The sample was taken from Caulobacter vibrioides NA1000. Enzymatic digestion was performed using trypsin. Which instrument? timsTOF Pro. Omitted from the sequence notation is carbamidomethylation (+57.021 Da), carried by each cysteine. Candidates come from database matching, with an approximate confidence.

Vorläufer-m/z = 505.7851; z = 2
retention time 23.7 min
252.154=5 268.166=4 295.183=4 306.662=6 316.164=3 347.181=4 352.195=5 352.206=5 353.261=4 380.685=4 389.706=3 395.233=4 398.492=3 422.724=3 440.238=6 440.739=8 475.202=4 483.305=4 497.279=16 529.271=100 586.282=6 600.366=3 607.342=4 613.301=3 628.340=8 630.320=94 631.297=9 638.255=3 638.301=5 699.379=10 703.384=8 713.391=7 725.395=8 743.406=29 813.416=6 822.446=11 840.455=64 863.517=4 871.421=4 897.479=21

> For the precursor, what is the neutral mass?
Multiplying (m/z − 1.00728) by 2 gives a neutral mass of 1009.556 Da.

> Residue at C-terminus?
Arginine, written R.

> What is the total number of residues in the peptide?
It has 9 residues.

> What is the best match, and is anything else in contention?
- LGPLTPQER 99%

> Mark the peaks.
b3	268.17
y5-H2O(2+)	306.66
y8-H2O(2+)	440.24
y4	529.27
y5	630.32
y6-H2O	725.40
y6	743.41
y7-H2O	822.45
y7	840.46
y8	897.48
Probably mixed in: TRSPSVANPNVAFR, 3+, precursor 505.94. Ions: b6 628.34, b7 699.38, y6 703.38, b8 813.42